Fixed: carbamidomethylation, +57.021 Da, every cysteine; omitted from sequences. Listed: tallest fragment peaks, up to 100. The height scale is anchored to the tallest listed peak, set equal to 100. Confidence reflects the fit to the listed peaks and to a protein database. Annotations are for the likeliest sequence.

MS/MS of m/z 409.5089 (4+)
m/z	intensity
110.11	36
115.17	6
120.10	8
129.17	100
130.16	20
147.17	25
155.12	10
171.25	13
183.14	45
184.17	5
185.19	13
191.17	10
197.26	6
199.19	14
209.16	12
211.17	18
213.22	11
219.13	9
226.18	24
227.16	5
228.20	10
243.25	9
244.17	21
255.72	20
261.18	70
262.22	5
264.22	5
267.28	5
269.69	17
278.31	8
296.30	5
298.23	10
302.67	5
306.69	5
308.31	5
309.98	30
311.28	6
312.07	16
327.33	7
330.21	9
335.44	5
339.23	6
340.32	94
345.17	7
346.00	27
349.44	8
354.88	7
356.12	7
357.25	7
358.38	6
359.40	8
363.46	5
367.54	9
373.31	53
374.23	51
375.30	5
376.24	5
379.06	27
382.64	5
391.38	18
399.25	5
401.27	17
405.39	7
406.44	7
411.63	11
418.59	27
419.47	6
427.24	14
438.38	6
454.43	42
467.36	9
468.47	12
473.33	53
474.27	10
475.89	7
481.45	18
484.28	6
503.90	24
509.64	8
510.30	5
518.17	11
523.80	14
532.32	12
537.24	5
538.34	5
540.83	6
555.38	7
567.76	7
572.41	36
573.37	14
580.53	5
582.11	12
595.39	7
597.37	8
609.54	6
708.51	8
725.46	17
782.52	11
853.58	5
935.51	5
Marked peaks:
| m/z | ion |
|---|---|
| 147.17 | y1 +K |
| 261.18 | y2 +N |
| 374.23 | y3 +I |
| 473.33 | y4 +V |
| 572.41 | y5 +V |
| 782.52 | y7 +PI |
| 609.54 | y11 2+ |
| 278.31 | b5 2+ |
| 306.69 | b6 2+ +G |
| 725.46 | b7 +L |
| 853.58 | b8 +K |
| 427.24 | b8 2+ |
| 475.89 | b9 2+ +P |
| 532.32 | b10 2+ +I |
| 582.11 | b11 2+ +V |
| 129.17 | y1-H2O |
| 244.17 | y2-NH3 |
| 183.14 | b2-NH3 |
| 330.21 | b3-NH3 |
| 401.27 | b4-NH3 |
| 538.34 | b5-NH3 |
| 110.11 | imm H |
| 120.10 | imm F |
| 375.30 | y3 13C |
| 474.27 | y4 13C |
| 573.37 | y5 13C |
Putative peptide: KAFAHGLKPIVVINK, 0.99
Molecular formula: C78H131N21O17; Calculated mass: 1634.0032 Da; Matched intensity: 40%; Bonds covered: 11 of 14; Observed mass: 1634.006 Da

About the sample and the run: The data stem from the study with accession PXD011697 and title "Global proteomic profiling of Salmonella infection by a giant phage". The material is from Salmonella phage SPN3US. Recorded for this sample: material: cells; medium: M9CA medium with glucose. Protease used: trypsin. What were the spectra measured on? Orbitrap Fusion Lumos. Low-resolution MS/MS; allow 0.5 m/z on fragment masses.